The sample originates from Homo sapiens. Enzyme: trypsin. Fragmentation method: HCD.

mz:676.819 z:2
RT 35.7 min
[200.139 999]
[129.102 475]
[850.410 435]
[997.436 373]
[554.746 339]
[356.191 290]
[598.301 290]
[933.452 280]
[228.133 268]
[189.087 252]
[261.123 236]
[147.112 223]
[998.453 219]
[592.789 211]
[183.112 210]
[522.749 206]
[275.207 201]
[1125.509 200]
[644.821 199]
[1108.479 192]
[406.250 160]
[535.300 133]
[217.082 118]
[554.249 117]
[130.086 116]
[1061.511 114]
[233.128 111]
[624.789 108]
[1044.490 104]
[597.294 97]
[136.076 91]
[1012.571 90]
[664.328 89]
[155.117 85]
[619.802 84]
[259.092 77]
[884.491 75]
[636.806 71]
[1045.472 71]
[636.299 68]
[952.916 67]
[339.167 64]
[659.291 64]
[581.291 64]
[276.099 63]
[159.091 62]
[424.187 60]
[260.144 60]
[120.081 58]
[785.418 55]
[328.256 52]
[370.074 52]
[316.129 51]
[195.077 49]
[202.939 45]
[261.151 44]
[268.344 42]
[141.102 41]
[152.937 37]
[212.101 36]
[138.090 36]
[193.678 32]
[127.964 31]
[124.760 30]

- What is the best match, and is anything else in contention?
  NLQM(ox)WEEMKK (very high, 99%)

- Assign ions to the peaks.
  129.10  y1-H2O
130.09  y1-NH3
147.11  y1
159.09  W immonium
200.14  a2
228.13  b2
259.09  int EE
260.14  int MK
275.21  y2
276.10  int QM(ox)
316.13  int WE
339.17  b3-NH3
356.19  b3
406.25  y3
535.30  y4
554.25  y8-H2O++
554.75  y8-NH3++
619.80  y9++
644.82  parent-CH4SO++
664.33  y5
850.41  y6
933.45  y7-CH4SO
997.44  y7
1061.51  y8-CH4SO
1108.48  y8-NH3
1125.51  y8